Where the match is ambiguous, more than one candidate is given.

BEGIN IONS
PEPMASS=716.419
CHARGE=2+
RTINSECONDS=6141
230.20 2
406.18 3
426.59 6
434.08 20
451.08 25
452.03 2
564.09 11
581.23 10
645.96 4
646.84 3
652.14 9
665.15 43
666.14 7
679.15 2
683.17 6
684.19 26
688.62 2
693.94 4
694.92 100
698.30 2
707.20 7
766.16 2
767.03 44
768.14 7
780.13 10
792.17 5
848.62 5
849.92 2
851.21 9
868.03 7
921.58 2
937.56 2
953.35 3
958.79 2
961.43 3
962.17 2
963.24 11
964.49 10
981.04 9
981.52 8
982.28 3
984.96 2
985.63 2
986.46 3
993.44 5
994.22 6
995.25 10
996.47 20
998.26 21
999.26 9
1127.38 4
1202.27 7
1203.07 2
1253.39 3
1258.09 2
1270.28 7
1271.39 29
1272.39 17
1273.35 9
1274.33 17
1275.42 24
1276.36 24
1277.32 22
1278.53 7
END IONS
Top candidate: (+304.21)-EFADTLK(+304.21) (very high)
Chemical formula: C53[13C]14H108N10[15N]4O19; Monoisotopic mass: 1430.8266 Da; Share of listed intensity explained: 36%; Bonds covered: 6 of 6; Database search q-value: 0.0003; Neutral mass: 1430.823 Da; Order not fixed by the main ion series: none
Marked peaks:
m/z 434.08: b1 or y1-NH3
m/z 451.08: y1
m/z 452.03: y1 isotope
m/z 564.09: y2
m/z 581.23: b2
m/z 652.14: b3
m/z 665.15: y3
m/z 666.14: y3 isotope
m/z 707.20: precursor-H2O++
m/z 767.03: b4
m/z 768.14: b4 isotope
m/z 780.13: y4
m/z 851.21: y5
m/z 868.03: b5
m/z 963.24: b6-H2O
m/z 998.26: y6
m/z 999.26: y6 isotope

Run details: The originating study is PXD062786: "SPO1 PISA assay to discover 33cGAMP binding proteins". The analysed material came from Bacillus phage SPO1. Infected lysate plus ligand (200 µM) heated 48–58 °C; soluble fraction reduced, alkylated, precipitated, trypsin/LysC digested, TMTpro 16-plex labelled, pooled, high-pH fractionated (6); Orbitrap Eclipse with FAIMS, 180-min nanoLC, SPS-MS3 quantification. Sample details: material: phage-infected cell lysate; extract: soluble protein after heat treatment (PISA); multiplexed conditions: buffer control, 3′3′-cGAMP 200 µM, 3′3′-cGG 200 µM; heat gradient 48–58 °C. Enzyme used for proteolysis: trypsin. The mass spectrometer used was Orbitrap Eclipse, with CID as the fragmentation method. Fragments were measured at unit resolution, so match them within 0.5 m/z.